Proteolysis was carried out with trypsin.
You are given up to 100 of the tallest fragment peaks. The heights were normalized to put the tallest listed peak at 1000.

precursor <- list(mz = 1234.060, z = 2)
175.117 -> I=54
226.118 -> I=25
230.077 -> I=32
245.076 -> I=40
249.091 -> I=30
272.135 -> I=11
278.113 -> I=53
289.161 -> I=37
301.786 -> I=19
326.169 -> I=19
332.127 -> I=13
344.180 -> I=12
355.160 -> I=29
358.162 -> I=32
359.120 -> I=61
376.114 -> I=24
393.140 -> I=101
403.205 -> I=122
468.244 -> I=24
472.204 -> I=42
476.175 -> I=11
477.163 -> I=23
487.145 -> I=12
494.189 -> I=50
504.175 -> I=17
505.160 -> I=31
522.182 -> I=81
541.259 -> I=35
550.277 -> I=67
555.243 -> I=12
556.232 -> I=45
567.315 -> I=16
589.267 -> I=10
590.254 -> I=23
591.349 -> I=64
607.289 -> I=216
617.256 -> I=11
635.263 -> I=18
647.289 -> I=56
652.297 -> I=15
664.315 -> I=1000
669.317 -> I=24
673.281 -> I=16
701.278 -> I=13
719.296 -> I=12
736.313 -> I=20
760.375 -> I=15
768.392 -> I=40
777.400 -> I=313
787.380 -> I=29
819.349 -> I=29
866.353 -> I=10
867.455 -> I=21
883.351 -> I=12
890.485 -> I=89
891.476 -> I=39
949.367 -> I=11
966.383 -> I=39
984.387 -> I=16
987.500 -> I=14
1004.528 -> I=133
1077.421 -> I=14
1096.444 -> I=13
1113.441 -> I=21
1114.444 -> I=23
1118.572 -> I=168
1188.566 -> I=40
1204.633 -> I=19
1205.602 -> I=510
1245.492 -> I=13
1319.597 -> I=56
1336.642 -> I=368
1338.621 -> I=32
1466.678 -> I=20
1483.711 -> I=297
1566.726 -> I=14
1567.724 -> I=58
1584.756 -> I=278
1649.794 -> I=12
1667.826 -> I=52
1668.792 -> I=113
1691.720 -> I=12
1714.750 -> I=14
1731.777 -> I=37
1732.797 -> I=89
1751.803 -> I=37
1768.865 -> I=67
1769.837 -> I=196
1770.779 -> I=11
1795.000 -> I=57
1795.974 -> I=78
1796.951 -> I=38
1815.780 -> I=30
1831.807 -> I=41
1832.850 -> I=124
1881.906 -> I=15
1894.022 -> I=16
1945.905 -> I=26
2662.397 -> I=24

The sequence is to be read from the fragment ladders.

The 2+ precursor at m/z 1234.060 corresponds to a neutral mass of 2466.105 Da.

With water plus a proton (19.018) as the starting point, the y ladder from the C-terminus reads:
y1 175.117: +156.099 = R
y2 289.161: +114.044 = N
y3 403.205: +114.044 = N
y4 550.277: +147.072 = F
y5 607.289: +57.012 = G
y6 664.315: +57.026 = G
y7 777.400: +113.085 = L/I
y8 890.485: +113.085 = L/I
y9 1004.528: +114.043 = N
y10 1118.572: +114.044 = N
y11 1205.602: +87.030 = S
y12 1336.642: +131.040 = M
y13 1483.711: +147.069 = F
y14 1584.756: +101.045 = T
y15 1731.777: +147.021 = M(+15.99)
y17 1945.905: +214.128 = tentatively L/I + T, order unknown
Delta (MH+ - last y): 521.21 = a gap, not read here

b series from the N-terminal end, starting value H+ (1.007):
b2 278.113: +277.106 = tentatively N + Y, order unknown
b3 393.140: +115.027 = D
b4 522.182: +129.042 = E
b5 635.263: +113.081 = L/I
b6 736.313: +101.050 = T
b7 883.351: +147.038 = M(+15.99)
b8 984.387: +101.036 = T

Sequence with mass gaps: [gap 277.106]DELTM[Oxidation]TFMSNNLLGGFNNR. Read L as L or I.

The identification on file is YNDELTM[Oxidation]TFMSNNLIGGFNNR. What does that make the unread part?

277.106: YN, 277.106 by calculation
The peptide's calculated mass is 2466.094 Da.

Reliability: 0.99
Peaks accounted for: y1 175.117; y2 289.161; y3 403.205; y4 550.277; y5 607.289; y6 664.315; y7 777.400; y8 890.485; y9 1004.528; y10 1118.572; y11 1205.602; y12 1336.642; y13 1483.711; y14 1584.756; y15 1731.777; y16 1832.850; y17 1945.905; b2 278.113; b3 393.140; b4 522.182; b5 635.263; b6 736.313; b7 883.351; b8 984.387; y2-NH3 272.135; y6-NH3 647.289; y7-NH3 760.375; y9-NH3 987.500; y11-NH3 1188.566; y13-NH3 1466.678; y14-NH3 1567.724; y15-NH3 1714.750; b3-NH3 376.114; b4-H2O 504.175; b4-NH3 505.160; b5-H2O 617.256; b6-NH3 719.296; b7-CH4SO 819.349; b8-H2O 966.383; b9-NH3 1114.444; b10-NH3 1245.492; a4 494.189; ND internal 230.077; DE internal 245.076; TM[Oxidation] internal 249.091; ELT-H2O internal 326.169; ELT internal 344.180; DEL internal 358.162; NDE internal 359.120; NDEL internal 472.204